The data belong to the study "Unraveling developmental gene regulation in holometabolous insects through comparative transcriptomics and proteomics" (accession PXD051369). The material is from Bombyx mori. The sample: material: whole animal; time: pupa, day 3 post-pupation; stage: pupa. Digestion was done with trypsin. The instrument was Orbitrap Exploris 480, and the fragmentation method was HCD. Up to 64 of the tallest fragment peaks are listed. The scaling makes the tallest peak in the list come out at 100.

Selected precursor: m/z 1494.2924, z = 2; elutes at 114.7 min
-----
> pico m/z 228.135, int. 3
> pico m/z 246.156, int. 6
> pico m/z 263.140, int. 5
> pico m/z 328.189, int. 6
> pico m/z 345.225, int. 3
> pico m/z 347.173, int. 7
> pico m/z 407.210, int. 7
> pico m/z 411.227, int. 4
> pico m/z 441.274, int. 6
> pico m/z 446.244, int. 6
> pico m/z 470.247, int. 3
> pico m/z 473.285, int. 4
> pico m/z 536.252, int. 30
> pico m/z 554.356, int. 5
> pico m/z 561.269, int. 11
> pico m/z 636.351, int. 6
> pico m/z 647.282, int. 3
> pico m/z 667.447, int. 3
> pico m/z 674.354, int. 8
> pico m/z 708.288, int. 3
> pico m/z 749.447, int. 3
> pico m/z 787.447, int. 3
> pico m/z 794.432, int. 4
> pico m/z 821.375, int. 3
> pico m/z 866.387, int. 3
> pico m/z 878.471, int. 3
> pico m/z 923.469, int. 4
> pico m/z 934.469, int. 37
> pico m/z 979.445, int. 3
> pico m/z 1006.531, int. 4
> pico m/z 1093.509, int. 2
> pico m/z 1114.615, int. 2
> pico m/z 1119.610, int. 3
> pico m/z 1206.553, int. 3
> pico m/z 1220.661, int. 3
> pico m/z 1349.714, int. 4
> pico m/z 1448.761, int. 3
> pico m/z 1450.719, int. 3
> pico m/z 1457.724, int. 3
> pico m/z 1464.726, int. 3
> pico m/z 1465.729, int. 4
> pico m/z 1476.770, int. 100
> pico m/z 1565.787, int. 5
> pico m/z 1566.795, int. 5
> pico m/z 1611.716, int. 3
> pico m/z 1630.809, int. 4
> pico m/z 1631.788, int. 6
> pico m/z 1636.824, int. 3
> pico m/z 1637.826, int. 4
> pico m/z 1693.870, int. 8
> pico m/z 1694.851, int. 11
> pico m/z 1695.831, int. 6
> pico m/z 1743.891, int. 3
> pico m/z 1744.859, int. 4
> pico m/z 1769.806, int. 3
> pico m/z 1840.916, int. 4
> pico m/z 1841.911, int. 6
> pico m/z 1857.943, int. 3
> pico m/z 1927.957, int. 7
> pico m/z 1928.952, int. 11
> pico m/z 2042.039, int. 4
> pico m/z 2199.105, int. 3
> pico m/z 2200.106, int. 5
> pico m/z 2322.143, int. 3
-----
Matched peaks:
1928.952 y18 13C
1927.957 y18
328.189 b3
441.274 b4
554.356 b5
1630.809 y15
923.469 y8
1006.531 y19-NH3++
794.432 y7
667.447 b6
1743.891 y16
470.247 y4
Assignment: DLVILLYETALLSSGFTLDEPQVHASR - fairly confident, 90%
Elemental formula: C135H215N33O43; Calculated monoisotopic mass: 2986.5652 Da; Precursor error: +1.7 ppm; Matched intensity: 14%; Measured neutral mass: 2986.570 Da